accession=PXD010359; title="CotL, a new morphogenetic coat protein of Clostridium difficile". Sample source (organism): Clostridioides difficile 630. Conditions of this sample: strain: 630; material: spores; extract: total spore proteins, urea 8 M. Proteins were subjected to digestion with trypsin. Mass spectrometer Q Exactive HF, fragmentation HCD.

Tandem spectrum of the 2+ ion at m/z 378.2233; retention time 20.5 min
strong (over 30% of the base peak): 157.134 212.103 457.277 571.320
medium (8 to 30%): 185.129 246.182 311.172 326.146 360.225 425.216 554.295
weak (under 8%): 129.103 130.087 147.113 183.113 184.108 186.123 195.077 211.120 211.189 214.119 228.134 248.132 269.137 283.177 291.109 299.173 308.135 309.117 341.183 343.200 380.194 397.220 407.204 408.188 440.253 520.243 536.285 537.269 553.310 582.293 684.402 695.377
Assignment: ALNPNVK (confident)
Modifications: none | Formula: C33H58N10O10 | Precursor error: -2.2 ppm | Backbone bonds with an ion: 6 of 6 | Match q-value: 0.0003 | Source protein: L-threonine dehydratase catabolic TdcB (tdcB, Q182J9) | Location: 194-200 | Organism: Clostridioides difficile | Precursor neutral mass: 754.432 Da | Residues whose order the peaks leave open: none
Marked peaks: 129.103: y1-H2O, 130.087: y1-NH3, 147.113: y1, 157.134: a2, 184.108: int. NP-CO, 185.129: b2, 186.123: int. NV-CO, 212.103: int. NP, 214.119: int. NV, 228.134: int. LN, 246.182: y2, 299.173: b3, 311.172: int. PNV, 326.146: int. NPN, 343.200: y3-NH3, 360.225: y3, 425.216: int. NPNV, 440.253: y4-NH3, 457.277: y4, 554.295: y5-NH3, 571.320: y5, 684.402: y6